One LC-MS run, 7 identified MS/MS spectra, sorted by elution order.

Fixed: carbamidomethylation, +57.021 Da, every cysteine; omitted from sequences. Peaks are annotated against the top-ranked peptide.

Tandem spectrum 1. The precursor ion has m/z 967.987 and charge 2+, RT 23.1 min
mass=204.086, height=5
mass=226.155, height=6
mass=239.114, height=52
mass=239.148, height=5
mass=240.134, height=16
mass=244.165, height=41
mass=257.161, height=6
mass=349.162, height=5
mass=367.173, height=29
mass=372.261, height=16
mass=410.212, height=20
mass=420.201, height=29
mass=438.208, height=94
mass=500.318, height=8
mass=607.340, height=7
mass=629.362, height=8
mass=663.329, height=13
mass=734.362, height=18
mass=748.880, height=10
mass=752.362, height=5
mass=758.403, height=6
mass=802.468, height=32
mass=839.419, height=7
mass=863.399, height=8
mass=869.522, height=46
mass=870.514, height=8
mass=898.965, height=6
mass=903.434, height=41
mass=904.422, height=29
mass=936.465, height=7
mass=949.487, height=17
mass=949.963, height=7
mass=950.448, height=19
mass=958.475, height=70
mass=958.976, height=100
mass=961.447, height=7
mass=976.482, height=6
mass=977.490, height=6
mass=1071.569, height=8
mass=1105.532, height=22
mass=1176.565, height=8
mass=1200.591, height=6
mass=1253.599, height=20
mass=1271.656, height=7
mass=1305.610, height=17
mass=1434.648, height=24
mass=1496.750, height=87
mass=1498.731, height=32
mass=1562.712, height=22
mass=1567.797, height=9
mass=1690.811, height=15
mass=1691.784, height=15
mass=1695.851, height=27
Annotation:
- y2-H2O, 226.155
- b2, 239.114
- int AAP, 240.134
- y2, 244.165
- int QK, 257.161
- b4-H2O, 349.162
- b4, 367.173
- y3, 372.261
- a5, 410.212
- b5-H2O, 420.201
- b5, 438.208
- y4, 500.318
- y5, 629.362
- b7, 663.329
- b8, 734.362
- y13^2, 748.880
- y6, 758.403
- y16-H2O^2, 839.419
- b9, 863.399
- y17^2, 898.965
- y8, 958.475
- precursor-NH3^2, 958.976
- b10, 976.482
- b10 13C, 977.490
- y9, 1071.569
- b11, 1105.532
- b12, 1176.565
- y11, 1271.656
- b13, 1305.610
- b14, 1434.648
- y13, 1496.750
- b15, 1562.712
- y14, 1567.797
- b16, 1690.811
- y16, 1695.851
Sequences that fit:
1) HTGAAPQAELEAEEQKPK with an M+1 precursor [0.99]
Measured neutral mass: 1933.959 Da (M+1 peak)

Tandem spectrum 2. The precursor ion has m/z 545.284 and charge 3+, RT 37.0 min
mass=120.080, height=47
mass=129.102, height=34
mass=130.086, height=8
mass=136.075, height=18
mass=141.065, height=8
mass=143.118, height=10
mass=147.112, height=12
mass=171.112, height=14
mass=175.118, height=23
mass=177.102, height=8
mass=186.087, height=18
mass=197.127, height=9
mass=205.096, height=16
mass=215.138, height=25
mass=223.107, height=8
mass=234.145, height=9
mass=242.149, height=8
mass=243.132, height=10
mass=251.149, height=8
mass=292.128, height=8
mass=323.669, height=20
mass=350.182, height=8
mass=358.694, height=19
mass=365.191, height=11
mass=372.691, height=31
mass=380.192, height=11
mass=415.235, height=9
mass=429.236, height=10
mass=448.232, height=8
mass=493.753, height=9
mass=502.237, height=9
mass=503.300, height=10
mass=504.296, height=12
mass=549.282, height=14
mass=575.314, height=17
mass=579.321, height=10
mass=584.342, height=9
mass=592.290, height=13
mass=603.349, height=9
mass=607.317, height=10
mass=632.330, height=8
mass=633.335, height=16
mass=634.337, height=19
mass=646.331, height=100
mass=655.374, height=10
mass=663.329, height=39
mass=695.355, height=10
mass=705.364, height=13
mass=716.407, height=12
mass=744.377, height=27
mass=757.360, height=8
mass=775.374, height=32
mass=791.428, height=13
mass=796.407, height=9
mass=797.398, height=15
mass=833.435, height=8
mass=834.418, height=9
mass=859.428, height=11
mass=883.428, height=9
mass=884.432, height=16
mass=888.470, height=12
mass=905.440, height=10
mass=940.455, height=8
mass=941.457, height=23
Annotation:
- y1, 175.118
- a2, 215.138
- b2, 243.132
- y5^2, 323.669
- int HLN, 365.191
- b6^2, 372.691
- b3, 380.192
- b7^2, 429.236
- y3, 448.232
- b8^2, 493.753
- y4, 549.282
- a5, 579.321
- b5, 607.317
- y5, 646.331
- y11^2, 695.355
- b6, 744.377
- y6-H2O, 757.360
- y6, 775.374
Sequences that fit:
1) LEHLNHLEPTLCR with an M+2 precursor [0.99]
Measured neutral mass: 1632.830 Da (M+2 peak)

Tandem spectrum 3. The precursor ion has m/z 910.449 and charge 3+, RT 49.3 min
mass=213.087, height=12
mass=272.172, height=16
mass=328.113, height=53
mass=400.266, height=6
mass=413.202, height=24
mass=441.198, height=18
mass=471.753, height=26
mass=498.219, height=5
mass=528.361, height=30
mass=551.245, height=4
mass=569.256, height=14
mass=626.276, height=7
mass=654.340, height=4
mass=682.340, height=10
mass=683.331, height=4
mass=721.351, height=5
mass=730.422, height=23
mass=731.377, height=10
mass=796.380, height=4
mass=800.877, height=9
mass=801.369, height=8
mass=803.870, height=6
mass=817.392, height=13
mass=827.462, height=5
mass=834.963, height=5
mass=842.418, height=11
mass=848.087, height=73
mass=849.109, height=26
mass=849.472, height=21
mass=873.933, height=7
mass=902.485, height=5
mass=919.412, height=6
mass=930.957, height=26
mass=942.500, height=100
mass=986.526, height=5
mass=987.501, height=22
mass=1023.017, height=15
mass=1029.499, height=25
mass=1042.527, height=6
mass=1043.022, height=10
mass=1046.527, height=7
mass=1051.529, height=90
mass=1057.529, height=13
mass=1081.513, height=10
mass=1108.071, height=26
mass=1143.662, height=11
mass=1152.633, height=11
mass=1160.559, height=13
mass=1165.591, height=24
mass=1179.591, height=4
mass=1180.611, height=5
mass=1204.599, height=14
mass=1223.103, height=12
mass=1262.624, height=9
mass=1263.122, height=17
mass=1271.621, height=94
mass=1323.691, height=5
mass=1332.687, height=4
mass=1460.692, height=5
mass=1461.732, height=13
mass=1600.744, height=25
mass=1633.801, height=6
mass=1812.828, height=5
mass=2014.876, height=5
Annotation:
- int PD, 213.087
- y2, 272.172
- int PDD, 328.113
- y3, 400.266
- int PDDI, 441.198
- y8^2, 471.753
- int PDDIG, 498.219
- y4, 528.361
- int PDDIGA, 569.256
- b6, 626.276
- y6, 730.422
- y12^2, 731.377
- y14^2, 817.392
- y23^3, 848.087
- y15^2, 873.933
- y16^2, 930.957
- y8, 942.500
- y17^2, 987.501
- y18^2, 1023.017
- y19-H2O^2, 1042.527
- y19-NH3^2, 1043.022
- y19^2, 1051.529
- y9, 1057.529
- y20^2, 1108.071
- y21^2, 1165.591
- y10, 1204.599
- y22^2, 1223.103
- y23-H2O^2, 1262.624
- y23-NH3^2, 1263.122
- y23^2, 1271.621
- y11, 1332.687
- y12, 1461.732
Sequences that fit:
1) GQPDDIGAINLGDEKFDPDSDKKPR with an M+2 precursor [0.99]
Measured neutral mass: 2728.325 Da (M+2 peak)

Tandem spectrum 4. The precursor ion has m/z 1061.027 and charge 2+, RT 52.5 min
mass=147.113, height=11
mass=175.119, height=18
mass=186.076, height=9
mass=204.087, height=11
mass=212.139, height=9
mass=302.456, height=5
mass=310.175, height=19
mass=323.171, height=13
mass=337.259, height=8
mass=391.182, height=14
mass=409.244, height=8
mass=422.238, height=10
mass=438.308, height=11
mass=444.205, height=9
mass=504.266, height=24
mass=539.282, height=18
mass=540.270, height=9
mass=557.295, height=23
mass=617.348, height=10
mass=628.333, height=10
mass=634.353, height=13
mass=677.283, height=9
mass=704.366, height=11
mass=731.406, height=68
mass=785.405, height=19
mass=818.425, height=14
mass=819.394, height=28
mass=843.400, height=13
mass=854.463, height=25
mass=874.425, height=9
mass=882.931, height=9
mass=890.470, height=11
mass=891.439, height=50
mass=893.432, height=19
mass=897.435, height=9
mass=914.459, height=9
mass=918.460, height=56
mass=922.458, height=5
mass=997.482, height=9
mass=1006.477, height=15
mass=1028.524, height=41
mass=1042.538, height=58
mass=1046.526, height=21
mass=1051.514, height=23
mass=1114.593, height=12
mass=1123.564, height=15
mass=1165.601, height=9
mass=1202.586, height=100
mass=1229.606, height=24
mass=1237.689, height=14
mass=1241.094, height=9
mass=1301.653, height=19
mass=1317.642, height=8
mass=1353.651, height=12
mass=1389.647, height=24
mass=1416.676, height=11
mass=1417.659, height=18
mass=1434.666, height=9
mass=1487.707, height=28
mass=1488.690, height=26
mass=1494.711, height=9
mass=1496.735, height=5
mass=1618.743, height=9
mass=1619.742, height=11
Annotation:
- y1, 147.113
- y2, 310.175
- int PPQ, 323.171
- b3-H2O, 337.259
- y3, 409.244
- int PPQV, 422.238
- b4-CH4SO, 438.308
- y5, 634.353
- b6, 704.366
- y6, 731.406
- b7, 819.394
- b8-CH4SO, 854.463
- a8, 890.470
- y7, 891.439
- b16-NH3^2, 897.435
- b8, 918.460
- y8, 1006.477
- precursor-CH4SO^2, 1028.524
- precursor-H2O^2, 1051.514
- b10, 1114.593
- y10, 1202.586
- b11, 1229.606
- y11, 1301.653
- b12, 1389.647
- y12, 1416.676
- y14, 1618.743
- y14 13C, 1619.742
Sequences that fit:
1) KLLM(+15.99)SDDVPVDCPPQVYK with an M+1 precursor [0.99]
Measured neutral mass: 2120.039 Da (M+1 peak)

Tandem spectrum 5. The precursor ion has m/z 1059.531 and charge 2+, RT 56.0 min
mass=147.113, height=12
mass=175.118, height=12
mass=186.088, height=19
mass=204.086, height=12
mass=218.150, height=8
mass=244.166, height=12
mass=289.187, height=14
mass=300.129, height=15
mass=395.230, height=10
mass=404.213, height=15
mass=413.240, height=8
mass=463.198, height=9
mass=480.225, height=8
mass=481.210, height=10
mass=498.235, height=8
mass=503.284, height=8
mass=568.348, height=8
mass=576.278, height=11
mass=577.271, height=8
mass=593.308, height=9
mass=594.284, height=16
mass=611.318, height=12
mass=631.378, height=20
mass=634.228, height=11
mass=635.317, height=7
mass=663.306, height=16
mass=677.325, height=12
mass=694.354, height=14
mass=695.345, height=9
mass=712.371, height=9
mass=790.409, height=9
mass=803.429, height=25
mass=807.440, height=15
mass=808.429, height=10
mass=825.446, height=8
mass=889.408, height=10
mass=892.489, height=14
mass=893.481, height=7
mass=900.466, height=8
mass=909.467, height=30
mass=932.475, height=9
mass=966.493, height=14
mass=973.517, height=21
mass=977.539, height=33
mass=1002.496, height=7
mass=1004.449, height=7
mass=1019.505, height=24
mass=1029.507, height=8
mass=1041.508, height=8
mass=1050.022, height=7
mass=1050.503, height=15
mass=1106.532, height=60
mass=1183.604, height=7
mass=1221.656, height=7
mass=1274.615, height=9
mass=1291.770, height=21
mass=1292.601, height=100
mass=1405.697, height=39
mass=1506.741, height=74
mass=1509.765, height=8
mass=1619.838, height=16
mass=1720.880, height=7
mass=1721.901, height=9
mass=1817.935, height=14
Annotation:
- y1, 147.113
- b2, 186.088
- y2, 218.150
- y3, 289.187
- b3, 300.129
- y4, 404.213
- int PTLT, 413.240
- b5-H2O, 480.225
- b5-NH3, 481.210
- b5, 498.235
- y5, 503.284
- b6-H2O, 593.308
- b6-NH3, 594.284
- b6, 611.318
- y6, 631.378
- b7-H2O, 694.354
- b7-NH3, 695.345
- b7, 712.371
- y8, 803.429
- b8-H2O, 807.440
- b8-NH3, 808.429
- b8, 825.446
- y17-H2O^2, 900.466
- y17^2, 909.467
- y9, 932.475
- y18^2, 966.493
- y10, 1019.505
- precursor-H2O^2, 1050.022
- precursor-NH3^2, 1050.503
- y11, 1106.532
- y12-H2O, 1274.615
- y12, 1292.601
- y13, 1405.697
- y14, 1506.741
- y15, 1619.838
- y16, 1720.880
- y17, 1817.935
Sequences that fit:
1) ANNPTLTIWSSEGDKVDAAK with an M+1 precursor [0.99]
Measured neutral mass: 2117.047 Da (M+1 peak)

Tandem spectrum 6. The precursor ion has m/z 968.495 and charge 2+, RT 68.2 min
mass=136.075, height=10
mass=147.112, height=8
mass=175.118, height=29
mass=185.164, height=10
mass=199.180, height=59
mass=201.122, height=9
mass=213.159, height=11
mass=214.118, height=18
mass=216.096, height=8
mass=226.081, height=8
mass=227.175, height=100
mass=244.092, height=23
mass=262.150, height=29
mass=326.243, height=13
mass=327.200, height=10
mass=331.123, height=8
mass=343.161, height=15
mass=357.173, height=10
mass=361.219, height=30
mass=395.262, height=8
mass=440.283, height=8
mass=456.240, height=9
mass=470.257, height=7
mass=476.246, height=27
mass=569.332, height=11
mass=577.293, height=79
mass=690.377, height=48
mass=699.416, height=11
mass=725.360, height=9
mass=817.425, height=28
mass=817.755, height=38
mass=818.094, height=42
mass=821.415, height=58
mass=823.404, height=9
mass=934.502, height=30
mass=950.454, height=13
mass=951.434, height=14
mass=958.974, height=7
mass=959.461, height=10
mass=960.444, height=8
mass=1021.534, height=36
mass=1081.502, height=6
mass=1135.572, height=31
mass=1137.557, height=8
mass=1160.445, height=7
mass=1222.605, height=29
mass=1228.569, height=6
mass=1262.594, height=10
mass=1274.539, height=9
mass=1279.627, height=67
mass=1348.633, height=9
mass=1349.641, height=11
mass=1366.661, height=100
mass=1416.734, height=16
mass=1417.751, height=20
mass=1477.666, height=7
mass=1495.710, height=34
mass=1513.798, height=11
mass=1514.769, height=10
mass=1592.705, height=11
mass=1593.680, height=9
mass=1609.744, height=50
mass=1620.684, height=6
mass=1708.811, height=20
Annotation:
- y1, 175.118
- int LV-CO, 185.164
- a2, 199.180
- int SL, 201.122
- int LV, 213.159
- int VN, 214.118
- int NE-CO, 216.096
- int NE-H2O, 226.081
- b2, 227.175
- int NE, 244.092
- y2, 262.150
- b3, 326.243
- int LVN, 327.200
- int NES, 331.123
- int VNE, 343.161
- y3, 361.219
- b4, 440.283
- y4, 476.246
- b5, 569.332
- y5, 577.293
- y6, 690.377
- y7, 821.415
- y8, 934.502
- y9, 1021.534
- y10, 1135.572
- y11, 1222.605
- y12-NH3, 1262.594
- y12, 1279.627
- y13-NH3, 1349.641
- y13, 1366.661
- y14, 1495.710
- y15-NH3, 1592.705
- y15, 1609.744
- y16, 1708.811
Sequences that fit:
1) ILVNESGSNSLMITDVSR with an M+1 precursor [0.99]
Measured neutral mass: 1934.975 Da (M+1 peak)

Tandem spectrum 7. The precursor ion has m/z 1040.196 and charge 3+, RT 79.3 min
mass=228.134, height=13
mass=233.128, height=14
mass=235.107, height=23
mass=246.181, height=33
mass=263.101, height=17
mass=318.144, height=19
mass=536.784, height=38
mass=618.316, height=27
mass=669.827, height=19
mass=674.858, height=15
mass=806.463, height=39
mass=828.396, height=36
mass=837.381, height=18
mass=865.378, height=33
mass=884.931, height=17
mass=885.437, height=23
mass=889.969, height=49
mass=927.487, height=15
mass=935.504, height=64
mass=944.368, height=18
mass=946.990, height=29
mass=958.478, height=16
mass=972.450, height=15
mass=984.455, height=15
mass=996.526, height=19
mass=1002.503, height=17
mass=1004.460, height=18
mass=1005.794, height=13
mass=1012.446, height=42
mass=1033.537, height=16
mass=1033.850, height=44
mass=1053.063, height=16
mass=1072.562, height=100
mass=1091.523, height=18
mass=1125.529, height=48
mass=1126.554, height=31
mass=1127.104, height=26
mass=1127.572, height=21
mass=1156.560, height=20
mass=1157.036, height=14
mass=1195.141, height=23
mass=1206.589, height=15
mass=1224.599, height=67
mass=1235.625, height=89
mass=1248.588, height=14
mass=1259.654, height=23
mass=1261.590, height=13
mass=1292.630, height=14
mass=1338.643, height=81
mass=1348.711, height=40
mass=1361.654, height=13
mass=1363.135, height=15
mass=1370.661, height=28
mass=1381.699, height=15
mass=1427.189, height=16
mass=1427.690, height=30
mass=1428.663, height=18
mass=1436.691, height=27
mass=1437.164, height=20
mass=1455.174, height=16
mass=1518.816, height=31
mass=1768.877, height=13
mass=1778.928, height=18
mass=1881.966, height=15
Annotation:
- b2, 228.134
- y2, 246.181
- int PYG, 318.144
- y10^2, 536.784
- y11^2, 618.316
- b11^2, 669.827
- y12^2, 674.858
- y8, 806.463
- b14^2, 828.396
- a7, 837.381
- b7, 865.378
- b15^2, 884.931
- b15^2 13C, 885.437
- y16^2, 889.969
- y9, 935.504
- y17^2, 946.990
- a8, 984.455
- y18^2, 996.526
- b8, 1012.446
- precursor-NH3^3, 1033.850
- y19^2, 1053.063
- y10, 1072.562
- b9, 1125.529
- y21^2, 1195.141
- b20^2, 1206.589
- b10, 1224.599
- y11, 1235.625
- b21-NH3^2, 1248.588
- y22^2, 1259.654
- b22^2, 1292.630
- b11, 1338.643
- y12, 1348.711
- b24-H2O^2, 1370.661
- b25-H2O^2, 1427.189
- b25-NH3^2, 1427.690
- y14, 1518.816
- b15, 1768.877
- y16, 1778.928
Sequences that fit:
1) LNQDQEHFLVNPYGLLYHETTASSLVK with an M+2 precursor [0.99]
Measured neutral mass: 3117.566 Da (M+2 peak)

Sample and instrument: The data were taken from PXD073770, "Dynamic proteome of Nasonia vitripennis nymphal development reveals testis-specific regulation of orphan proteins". The sample material stems from Nasonia vitripennis. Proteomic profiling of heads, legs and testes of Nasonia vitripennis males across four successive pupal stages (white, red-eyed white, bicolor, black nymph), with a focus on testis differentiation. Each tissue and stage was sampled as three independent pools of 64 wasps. The digesting enzyme was trypsin. Acquired on Q Exactive HF.